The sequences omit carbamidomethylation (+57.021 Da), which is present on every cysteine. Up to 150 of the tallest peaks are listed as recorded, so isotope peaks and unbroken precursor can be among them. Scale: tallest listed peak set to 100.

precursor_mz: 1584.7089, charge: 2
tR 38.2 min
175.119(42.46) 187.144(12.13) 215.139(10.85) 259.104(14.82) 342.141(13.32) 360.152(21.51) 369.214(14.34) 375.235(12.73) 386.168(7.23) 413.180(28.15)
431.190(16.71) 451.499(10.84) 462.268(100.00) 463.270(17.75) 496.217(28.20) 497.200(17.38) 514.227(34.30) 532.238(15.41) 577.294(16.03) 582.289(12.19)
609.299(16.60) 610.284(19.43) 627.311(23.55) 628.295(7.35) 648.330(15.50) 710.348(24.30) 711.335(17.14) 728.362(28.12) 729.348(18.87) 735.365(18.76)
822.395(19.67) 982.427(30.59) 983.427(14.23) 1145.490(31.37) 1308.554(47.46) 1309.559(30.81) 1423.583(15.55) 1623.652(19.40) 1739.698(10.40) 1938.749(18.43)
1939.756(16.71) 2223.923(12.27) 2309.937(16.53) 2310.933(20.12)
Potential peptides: {"SGNTATLTISGVQAEDEADYYCSSADSSLR": "very high"}
Calculated mass: 3167.3837 Da
Error: +6.2 ppm
Share of listed intensity explained: 76%
Protein: Immmunoglobulin lambda light chain variable region (IGL, A0A0A1E944)
Protein's organism: Equus caballus
Annotation: y4 (462.27) | y11 (1308.55) | y1 (175.12) | b6-H2O (514.23) | y10 (1145.49) | y11 iso1 (1309.56) | y9 (982.43) | b5-H2O (413.18) | b8-H2O (728.36) | b7-H2O (627.31) | b4 (360.15) | y21 iso1 (2310.93) | y8 (822.40) | y14 (1623.65) | b8-NH3 (729.35) | y7 (735.37) | y4 iso1 (463.27) | b5 (431.19) | y21 (2309.94) | y5 (577.29) | y12 (1423.58) | y6 (648.33) | b6 (532.24) | b3 (259.10) | y9 iso1 (983.43) | b4-H2O (342.14) | y3 (375.24) | int. TL-CO (187.14) | int. TL (215.14) | b7-NH3 (628.30)

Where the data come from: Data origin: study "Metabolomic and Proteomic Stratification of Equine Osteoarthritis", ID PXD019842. The analysed material came from Equus caballus. Recorded for this sample: material: synovial fluid; extract: native (no depletion). Digested with trypsin. Data were collected on Q Exactive.